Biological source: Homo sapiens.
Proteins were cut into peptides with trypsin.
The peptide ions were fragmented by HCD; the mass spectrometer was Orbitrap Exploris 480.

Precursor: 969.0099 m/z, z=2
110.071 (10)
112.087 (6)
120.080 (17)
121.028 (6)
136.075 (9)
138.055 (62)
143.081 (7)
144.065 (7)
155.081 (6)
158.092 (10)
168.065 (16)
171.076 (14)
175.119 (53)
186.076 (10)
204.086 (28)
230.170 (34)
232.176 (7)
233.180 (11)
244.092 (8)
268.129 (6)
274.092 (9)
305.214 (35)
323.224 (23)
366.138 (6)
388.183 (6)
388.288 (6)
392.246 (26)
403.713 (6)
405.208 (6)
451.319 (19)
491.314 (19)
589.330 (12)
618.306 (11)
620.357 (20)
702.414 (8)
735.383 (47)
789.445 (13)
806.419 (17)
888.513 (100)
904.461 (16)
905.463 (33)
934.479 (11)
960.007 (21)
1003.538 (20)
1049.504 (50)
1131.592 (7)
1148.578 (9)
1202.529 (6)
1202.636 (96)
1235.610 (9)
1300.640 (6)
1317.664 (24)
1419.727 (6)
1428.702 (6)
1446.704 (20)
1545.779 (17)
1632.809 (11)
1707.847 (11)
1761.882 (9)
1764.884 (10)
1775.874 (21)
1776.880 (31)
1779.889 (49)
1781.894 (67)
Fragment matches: 175.119 y1 +R | 405.208 y3 +TQ[Deamidated] | 589.330 y5 +AL | 702.414 y6 +L | 789.445 y7 +S | 888.513 y8 +V | 1003.538 y9 +D | 1131.592 y10 +Q | 1202.636 y11 +A | 1317.664 y12 +D | 1446.704 y13 +E | 1545.779 y14 +V | 392.246 b1 +[TMTpro]-S | 491.314 b2 +V | 620.357 b3 +E | 735.383 b4 +D | 806.419 b5 +A | 934.479 b6 +Q | 1049.504 b7 +D | 1148.578 b8 +V | 1235.610 b9 +S | 1419.727 b11 +LA | 158.092 y1-NH3 | 388.183 y3-NH3 | 1300.640 y12-NH3 | 1428.702 y13-H2O | 960.007 p-H2O^2 | 244.092 int QD | 112.087 imm R-NH3 | 305.214 tag ion
Possible peptides:
#1 [TMTpro]-SVEDAQDVSLALTQ[Deamidated]R (very high, 98%)
Mods: a TMTpro tag on the N-terminus and deamidation on Q14 | Calculated mass: 1936.0074 Da | Mass error: -1.1 ppm | Share of listed intensity explained: 54% | Backbone bonds with an ion: 13 of 14 | Source protein: Collagen alpha-3(VI) chain (COL6A3, P12111) | Residues: 1755-1769 | Organism: Homo sapiens | Order taken from the database: T13-Q14